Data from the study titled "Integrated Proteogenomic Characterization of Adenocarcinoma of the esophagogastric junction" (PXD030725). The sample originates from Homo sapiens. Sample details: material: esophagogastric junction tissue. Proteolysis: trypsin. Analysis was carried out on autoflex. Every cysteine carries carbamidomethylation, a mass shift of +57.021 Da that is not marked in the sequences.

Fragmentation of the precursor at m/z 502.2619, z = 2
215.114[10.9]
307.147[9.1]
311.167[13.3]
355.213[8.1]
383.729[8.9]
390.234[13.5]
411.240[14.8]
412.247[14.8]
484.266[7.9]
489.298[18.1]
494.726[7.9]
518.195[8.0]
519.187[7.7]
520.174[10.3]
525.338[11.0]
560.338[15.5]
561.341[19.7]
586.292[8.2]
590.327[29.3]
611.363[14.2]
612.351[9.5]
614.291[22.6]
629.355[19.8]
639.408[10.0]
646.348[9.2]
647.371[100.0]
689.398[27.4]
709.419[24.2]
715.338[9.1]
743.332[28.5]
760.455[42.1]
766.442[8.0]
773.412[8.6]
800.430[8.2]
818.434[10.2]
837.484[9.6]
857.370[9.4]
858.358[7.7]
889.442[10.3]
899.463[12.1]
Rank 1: NAEVAIVCK
Reliability: very likely
Other candidates: none
Modifications: only the fixed ones
Molecular formula: C42H74N12O14S
Precursor mass error: -7.5 ppm
Organism: Homo sapiens
Order not shown by the fragments: N1-A2, A5-V7, C8-K9
Assigned peaks: y2 at 307.147; y5 at 590.327; y6 at 689.398; y7-H2O at 800.430; y7 at 818.434